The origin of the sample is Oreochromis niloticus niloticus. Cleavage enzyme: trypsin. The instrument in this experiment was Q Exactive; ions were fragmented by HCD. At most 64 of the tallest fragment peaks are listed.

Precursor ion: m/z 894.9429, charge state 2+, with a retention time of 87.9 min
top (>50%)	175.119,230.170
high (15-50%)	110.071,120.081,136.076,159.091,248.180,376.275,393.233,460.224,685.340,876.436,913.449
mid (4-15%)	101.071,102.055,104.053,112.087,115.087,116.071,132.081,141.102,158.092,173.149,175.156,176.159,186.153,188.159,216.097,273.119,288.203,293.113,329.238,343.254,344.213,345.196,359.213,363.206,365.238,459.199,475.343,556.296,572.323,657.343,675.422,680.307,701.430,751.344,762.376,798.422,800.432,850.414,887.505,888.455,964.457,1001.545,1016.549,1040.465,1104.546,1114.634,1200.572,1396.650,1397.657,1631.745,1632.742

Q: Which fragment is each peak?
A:
102.055,E immonium
112.087,R-NH3 immonium
136.076,Y immonium
158.092,y1-NH3+
159.091,W immonium
175.119,y1+
230.170,cleaved tag
273.119,y2-NH3+
365.238,a1+
393.233,b1+
459.199,y3-NH3+
556.296,b2+
657.343,a3+
685.340,b3+
798.422,b4+
876.436,y6+
913.449,b5+
1104.546,y8+
1200.572,b7+
1396.650,y10+
1397.657,y10+ iso1

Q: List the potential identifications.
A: (tmt)-YYEIDWTLWDR
Estimated probability: 0.99
Competing matches: none close

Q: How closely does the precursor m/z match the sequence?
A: Theoretical m/z = 894.9434, thus error = -0.5 ppm.